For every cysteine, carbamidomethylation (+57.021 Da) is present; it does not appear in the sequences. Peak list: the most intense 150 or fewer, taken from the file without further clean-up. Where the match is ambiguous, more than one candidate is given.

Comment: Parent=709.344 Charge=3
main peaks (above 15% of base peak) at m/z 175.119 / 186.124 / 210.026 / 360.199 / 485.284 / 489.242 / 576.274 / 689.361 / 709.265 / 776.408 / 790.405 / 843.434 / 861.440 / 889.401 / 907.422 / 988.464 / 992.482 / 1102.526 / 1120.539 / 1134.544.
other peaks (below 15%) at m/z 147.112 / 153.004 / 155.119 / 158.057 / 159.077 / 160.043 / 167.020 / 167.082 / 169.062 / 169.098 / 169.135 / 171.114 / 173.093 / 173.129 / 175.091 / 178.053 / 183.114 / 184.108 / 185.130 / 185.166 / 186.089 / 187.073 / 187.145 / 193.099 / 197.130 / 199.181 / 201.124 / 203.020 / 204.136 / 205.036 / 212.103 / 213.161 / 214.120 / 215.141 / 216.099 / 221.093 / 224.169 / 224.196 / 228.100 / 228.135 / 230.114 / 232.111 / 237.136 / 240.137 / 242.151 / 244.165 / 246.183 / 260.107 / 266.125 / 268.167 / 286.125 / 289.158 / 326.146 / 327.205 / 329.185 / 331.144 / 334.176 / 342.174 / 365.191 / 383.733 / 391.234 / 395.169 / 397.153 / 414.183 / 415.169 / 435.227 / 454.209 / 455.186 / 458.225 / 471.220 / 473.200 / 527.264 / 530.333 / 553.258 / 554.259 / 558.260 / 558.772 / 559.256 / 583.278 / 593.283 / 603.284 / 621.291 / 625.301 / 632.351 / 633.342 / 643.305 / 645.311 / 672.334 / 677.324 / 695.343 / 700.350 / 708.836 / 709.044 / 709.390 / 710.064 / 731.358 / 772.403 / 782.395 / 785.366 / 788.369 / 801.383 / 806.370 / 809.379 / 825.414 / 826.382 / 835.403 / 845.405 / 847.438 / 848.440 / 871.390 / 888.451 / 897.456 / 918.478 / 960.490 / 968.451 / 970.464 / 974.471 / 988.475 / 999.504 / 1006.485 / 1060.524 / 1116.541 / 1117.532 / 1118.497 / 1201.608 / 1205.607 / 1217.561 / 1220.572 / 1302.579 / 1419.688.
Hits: {"YGLTGEGQTVQMATLSEGQR": "near certain"}
Matched intensity: 62%
Cleavages seen: 15 of 19
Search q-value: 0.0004
From protein: ABC transporter ATP-binding protein ARB1 (ARB1, P40024)
Protein's organism: Saccharomyces cerevisiae
Order not shown by the fragments: Y1-G2, G5-E6, G7-Q8, G18-Q19
Identified fragments: 175.12 -> y1, 360.20 -> y3, 489.24 -> y4, 576.27 -> y5, 689.36 -> y6, 790.41 -> y7, 861.44 -> y8, 992.48 -> y9, 1120.54 -> y10, 221.09 -> b2, 334.18 -> b3, 435.23 -> b4, 621.29 -> b6, 806.37 -> b8, 907.42 -> b9, 1006.49 -> b10, 1134.54 -> b11, 558.26 -> y5-H2O, 672.33 -> y6-NH3, 772.40 -> y7-H2O, 843.43 -> y8-H2O, 974.47 -> y9-H2O, 1102.53 -> y10-H2O, 1201.61 -> y11-H2O, 809.38 -> y15-NH3++, 603.28 -> b6-H2O, 889.40 -> b9-H2O, 988.48 -> b10-H2O, 1116.54 -> b11-H2O, 193.10 -> a2, 159.08 -> internal TG, 169.06 -> internal GE-H2O, 171.11 -> internal GL, 173.09 -> internal AT, 173.13 -> internal TV-CO, 183.11 -> internal TV-H2O, 186.09 -> internal GQ, 187.07 -> internal GE, 187.15 -> internal LT-CO, 197.13 -> internal LT-H2O, 201.12 -> internal TV, 212.10 -> internal QT-H2O, 215.14 -> internal LT, 228.14 -> internal VQ, 230.11 -> internal QT, 232.11 -> internal QM-CO, 260.11 -> internal QM, 329.19 -> internal QTV, 331.14 -> internal QMA

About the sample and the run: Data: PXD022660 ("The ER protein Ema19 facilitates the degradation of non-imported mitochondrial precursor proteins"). Organisms in this study: Chlamydomonas reinhardtii and Saccharomyces cerevisiae. The sample: material: cell lysate; medium: full medium with 2% glucose; extract: GFP-Trap co-immunoprecipitation, on-bead tryptic digest. Proteins were digested with trypsin. What were the spectra measured on? Q Exactive HF. Note that fragments of known charge are reported as if singly charged.